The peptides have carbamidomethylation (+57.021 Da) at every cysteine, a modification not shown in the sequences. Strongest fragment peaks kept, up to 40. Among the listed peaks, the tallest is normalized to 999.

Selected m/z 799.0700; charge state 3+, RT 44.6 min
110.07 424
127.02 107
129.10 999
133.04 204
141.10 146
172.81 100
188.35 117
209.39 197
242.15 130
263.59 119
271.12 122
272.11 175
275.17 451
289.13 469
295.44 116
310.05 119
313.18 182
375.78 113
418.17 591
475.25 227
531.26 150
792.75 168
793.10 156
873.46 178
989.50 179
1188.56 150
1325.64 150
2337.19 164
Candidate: CKEIGAIAQVHAEN[Deamidated]GDLIAEGAK (fairly high, 85%)
Modifications: deamidation on N14; Calculated monoisotopic mass: 2394.1849 Da; Precursor error: +1.4 ppm; Explained intensity: 75%; Backbone bonds with an ion: 8 of 22; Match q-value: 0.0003; Protein: Dihydropyrimidinase (DPYS, Q14117); Residues: 182-204; Observed mass: 2394.188 Da; Residues whose order the peaks leave open: C1-K2, G5-V10, A12-N14, G15-I18, A19-E20, G21-K23
Peak labels:
- 129.10: y1-H2O
- 418.17: b3
- 289.13: b2
- 275.17: y3
- 110.07: imm(H)
- 475.25: y5
- 133.04: a1
- 313.18: internal IAQ
- 989.50: y20²⁺
- 873.46: y9
- 272.11: b2-NH3
- 1325.64: y13
- 531.26: b4
- 1188.56: y12
- 242.15: internal IGA
- 271.12: b2-H2O

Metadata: Taxonomy: Homo sapiens. Sample conditions: run type: fraction series; material: kidney cortex biopsy, pooled; fraction: gel slice 12. The peptides result from digestion with trypsin. Instrument | Q Exactive HF.